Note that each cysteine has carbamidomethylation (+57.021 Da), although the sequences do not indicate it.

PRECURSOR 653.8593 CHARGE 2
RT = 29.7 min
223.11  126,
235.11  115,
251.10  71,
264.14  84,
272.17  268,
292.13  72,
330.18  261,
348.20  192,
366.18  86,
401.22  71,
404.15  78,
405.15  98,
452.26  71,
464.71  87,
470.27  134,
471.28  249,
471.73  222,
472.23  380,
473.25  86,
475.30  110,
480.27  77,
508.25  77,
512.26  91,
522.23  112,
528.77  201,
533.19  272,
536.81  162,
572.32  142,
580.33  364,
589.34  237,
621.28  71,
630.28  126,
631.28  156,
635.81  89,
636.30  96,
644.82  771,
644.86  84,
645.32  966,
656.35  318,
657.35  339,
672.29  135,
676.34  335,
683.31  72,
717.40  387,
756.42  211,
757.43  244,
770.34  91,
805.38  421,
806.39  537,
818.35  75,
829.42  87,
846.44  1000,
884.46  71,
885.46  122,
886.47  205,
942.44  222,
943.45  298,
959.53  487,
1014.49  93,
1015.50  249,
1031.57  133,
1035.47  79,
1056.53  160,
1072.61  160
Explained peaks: 475.30 y4, 589.34 y5 +N, 717.40 y6 +Q, 846.44 y7 +E, 959.53 y8 +L, 480.27 y8^2, 1072.61 y9 +L, 536.81 y9^2, 580.33 y10^2 +S, 235.11 b2 +FS, 348.20 b3 +L, 829.42 y7-NH3, 330.18 b3-H2O, 644.86 prec-H2O^2
Best hit: FSLLEQNATKR
Conf.: firm
Modified residues: none
Molecular formula: C57H95N17O18
Error: -0.0 ppm
Intensity explained: 28%
Backbone bonds with an ion: 7 of 10
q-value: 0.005
Neutral mass: 1305.704 Da

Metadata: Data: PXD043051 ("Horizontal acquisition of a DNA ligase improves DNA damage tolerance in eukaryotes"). Taxonomy: Adineta vaga. Experimental condition: material: whole animal soluble protein extract. For digestion, trypsin was used. The instrument used was timsTOF Pro.